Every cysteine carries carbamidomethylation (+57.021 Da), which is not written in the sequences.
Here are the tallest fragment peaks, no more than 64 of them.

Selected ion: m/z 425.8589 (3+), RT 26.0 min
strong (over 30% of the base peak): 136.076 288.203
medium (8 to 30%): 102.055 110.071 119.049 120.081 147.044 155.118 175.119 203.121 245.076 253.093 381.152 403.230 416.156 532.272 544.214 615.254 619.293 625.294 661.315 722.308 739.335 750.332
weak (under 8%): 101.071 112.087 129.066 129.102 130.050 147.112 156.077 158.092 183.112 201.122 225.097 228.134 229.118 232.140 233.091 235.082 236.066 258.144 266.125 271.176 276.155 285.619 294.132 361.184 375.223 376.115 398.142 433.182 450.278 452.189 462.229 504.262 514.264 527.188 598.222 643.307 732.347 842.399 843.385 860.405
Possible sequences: {"YDHQAEEDLR": "99%"}
Modified residues: none | Formula: C53H78N16O21 | Precursor error: +1.7 ppm | Share of listed intensity explained: 63% | Backbone bonds with an ion: 7 of 9 | From protein: Calponin-3 (CNN3, Q15417) | Organism: Homo sapiens | Residues whose order the peaks leave open: Y1-H3
Interpreted peaks:
101.07,imm(Q)
102.06,imm(E)
110.07,imm(H)
112.09,imm(R-NH3)
136.08,imm(Y)
158.09,y1-NH3+
175.12,y1+
201.12,int. DL-CO
225.10,int. DH-CO
229.12,int. DL
245.08,int. ED
253.09,int. DH
266.13,int. HQ
271.18,y2-NH3+
288.20,y2+
381.15,int. DHQ
398.14,b3-H2O+
403.23,y3+
416.16,b3+
452.19,int. DHQA
514.26,y4-H2O+
527.19,b4-NH3+
532.27,y4+
544.21,b4+
598.22,b5-NH3+
615.25,b5+
643.31,y5-H2O+
661.32,y5+
732.35,y6+
842.40,y7-H2O+
843.39,y7-NH3+
860.41,y7+
Probable second peptide in the scan: INYTEGR [z=2] - b2+ 228.13, y2+ 232.14, y3+ 361.18, y4+ 462.23, y5+ 625.29, y6+ 739.34

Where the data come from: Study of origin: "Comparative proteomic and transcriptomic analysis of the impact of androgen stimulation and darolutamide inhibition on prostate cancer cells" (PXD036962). The biological source of the sample is Homo sapiens. Sample conditions: strain: VCaP; material: prostate cancer cell line. The protease used was trypsin. Instrument: Q Exactive Plus; fragmentation: HCD.